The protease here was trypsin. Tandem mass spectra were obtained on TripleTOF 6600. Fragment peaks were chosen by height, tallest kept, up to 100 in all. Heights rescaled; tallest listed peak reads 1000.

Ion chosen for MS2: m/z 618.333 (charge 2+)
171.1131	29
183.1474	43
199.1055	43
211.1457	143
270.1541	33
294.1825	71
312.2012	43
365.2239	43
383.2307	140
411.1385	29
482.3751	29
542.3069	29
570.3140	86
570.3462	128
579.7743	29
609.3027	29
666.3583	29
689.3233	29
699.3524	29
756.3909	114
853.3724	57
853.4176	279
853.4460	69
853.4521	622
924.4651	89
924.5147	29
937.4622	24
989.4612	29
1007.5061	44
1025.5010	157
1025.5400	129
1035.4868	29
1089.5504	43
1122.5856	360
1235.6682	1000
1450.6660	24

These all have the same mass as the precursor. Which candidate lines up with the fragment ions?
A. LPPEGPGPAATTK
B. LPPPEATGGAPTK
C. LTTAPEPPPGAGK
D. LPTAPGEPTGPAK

Answer: D

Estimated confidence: very high, 99%
Annotated peaks: 570.3140 (y6) | 699.3524 (y7) | 756.3909 (y8) | 853.4460 (y9) | 924.4651 (y10) | 1025.5400 (y11) | 1122.5856 (y12) | 211.1457 (b2) | 312.2012 (b3) | 383.2307 (b4) | 666.3583 (b7) | 1089.5504 (b12) | 1007.5061 (y11-H2O) | 294.1825 (b3-H2O) | 365.2239 (b4-H2O) | 183.1474 (a2) | 1235.6682 (p)